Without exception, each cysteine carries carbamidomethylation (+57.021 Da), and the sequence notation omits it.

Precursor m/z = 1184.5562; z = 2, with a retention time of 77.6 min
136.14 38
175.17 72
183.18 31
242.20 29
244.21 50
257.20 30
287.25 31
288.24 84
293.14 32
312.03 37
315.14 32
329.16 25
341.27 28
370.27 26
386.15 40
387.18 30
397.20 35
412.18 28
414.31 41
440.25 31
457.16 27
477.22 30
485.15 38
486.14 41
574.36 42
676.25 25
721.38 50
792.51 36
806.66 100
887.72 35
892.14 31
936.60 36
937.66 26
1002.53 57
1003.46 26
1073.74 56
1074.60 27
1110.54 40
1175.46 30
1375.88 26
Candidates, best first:
* YESAAAGGVDTASDAPIAFGNDLR | fairly high, 90%
Modified residues: none; Formula: C101H154N28O38; Monoisotopic mass: 2367.0979 Da; Error: -0.0 ppm; Protein's organism: Mycolicibacterium smegmatis; Precursor neutral mass: 2367.098 Da
Peak assignments:
175.17  y1
288.24  y2
293.14  b2
574.36  y5
721.38  y6
792.51  y7
1002.53  y9
1003.46  y9 isotope
1073.74  y10
1074.60  y10 isotope
1175.46  prec-H2O²⁺

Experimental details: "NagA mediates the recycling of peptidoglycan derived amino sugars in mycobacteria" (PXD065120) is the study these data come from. The sample derives from Mycolicibacterium smegmatis. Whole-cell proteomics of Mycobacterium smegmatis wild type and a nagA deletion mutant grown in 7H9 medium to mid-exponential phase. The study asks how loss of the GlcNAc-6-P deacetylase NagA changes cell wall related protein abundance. Sample details: material: whole cells; medium: Middlebrook 7H9; time: mid-exponential phase (OD600 0.8); genotype: wild type. The digestion used trypsin. Recorded on Orbitrap Fusion. MS2 resolution: low (0.5 m/z tolerance).